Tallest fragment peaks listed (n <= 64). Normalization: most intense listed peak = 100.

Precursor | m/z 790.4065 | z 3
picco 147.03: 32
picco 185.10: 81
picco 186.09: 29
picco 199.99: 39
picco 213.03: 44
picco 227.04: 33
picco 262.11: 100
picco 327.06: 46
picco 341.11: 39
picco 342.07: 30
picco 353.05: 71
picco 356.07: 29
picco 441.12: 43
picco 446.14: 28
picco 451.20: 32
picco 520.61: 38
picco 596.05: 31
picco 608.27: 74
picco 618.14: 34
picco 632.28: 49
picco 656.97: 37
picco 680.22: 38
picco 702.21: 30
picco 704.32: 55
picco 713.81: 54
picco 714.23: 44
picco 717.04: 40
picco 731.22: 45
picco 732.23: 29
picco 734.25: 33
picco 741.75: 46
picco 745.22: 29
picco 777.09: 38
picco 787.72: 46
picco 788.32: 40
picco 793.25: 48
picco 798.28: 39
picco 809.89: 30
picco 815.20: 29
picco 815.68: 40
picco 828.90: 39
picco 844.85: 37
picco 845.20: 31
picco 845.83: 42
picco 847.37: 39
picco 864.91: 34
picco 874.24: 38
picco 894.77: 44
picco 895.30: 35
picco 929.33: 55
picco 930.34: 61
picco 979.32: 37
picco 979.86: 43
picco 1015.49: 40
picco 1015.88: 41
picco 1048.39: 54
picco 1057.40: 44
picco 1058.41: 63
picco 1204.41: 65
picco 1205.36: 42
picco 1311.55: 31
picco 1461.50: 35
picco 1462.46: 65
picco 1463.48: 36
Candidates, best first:
  LVQAGLVNIEQFQHC(cam)QIESR [99%]
Chemical formula: C102H165N31O32S
Calculated monoisotopic mass: 2368.1958 Da
Precursor error: +0.8 ppm
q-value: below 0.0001
Species: Trichodesmium erythraeum
Peak annotations:
262.11: y2+ +SR
632.28: y5+ +QIE
929.33: y7+ +HC(cam)
1057.40: y8+ +Q
1204.41: y9+ +F
1461.50: y11+ +EQ
731.22: y11++
787.72: y12++ +I
844.85: y13++ +N
894.77: y14++ +V
979.86: y16++ +GL
1015.49: y17++ +A
213.03: b2+ +LV
341.11: b3+ +Q
656.97: b12++
451.20: b5-H2O+
185.10: a2+
1205.36: y9+ iso1

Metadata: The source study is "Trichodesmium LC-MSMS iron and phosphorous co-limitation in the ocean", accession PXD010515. Source organism: Trichodesmium erythraeum IMS101. Proteins were digested with trypsin. Instrument = Orbitrap Fusion. Fragment tolerance: 0.5 m/z.